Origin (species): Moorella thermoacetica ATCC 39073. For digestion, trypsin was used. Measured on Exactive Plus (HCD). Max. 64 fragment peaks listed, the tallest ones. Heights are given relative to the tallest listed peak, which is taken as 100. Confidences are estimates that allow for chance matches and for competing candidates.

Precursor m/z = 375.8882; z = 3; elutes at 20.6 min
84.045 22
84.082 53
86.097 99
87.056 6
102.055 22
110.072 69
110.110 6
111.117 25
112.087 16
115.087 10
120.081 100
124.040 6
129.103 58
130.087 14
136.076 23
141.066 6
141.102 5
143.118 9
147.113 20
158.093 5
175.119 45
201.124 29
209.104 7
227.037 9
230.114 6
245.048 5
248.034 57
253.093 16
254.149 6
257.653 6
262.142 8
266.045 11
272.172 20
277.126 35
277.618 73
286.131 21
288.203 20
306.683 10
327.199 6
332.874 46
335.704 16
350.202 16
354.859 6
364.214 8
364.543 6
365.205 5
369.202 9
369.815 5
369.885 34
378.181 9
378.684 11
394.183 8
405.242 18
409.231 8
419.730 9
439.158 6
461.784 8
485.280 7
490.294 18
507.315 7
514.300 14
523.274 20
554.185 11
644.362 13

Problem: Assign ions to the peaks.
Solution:
L/I immonium: 86.097
y8³⁺: 332.874
y1: 175.119
p-H2O³⁺: 369.885
E-H2O immonium: 84.045
a1: 102.055
y2: 288.203
y6-NH3²⁺: 405.242
y8-NH3²⁺: 490.294
y5²⁺: 335.704
R-NH3 immonium: 112.087
y4: 514.300
b5²⁺: 306.683
b7²⁺: 419.730
y7-NH3²⁺: 461.784
y4²⁺: 257.653
y1-NH3: 158.093

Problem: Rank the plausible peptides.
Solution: EGIRRPELR
Est. probability: 99%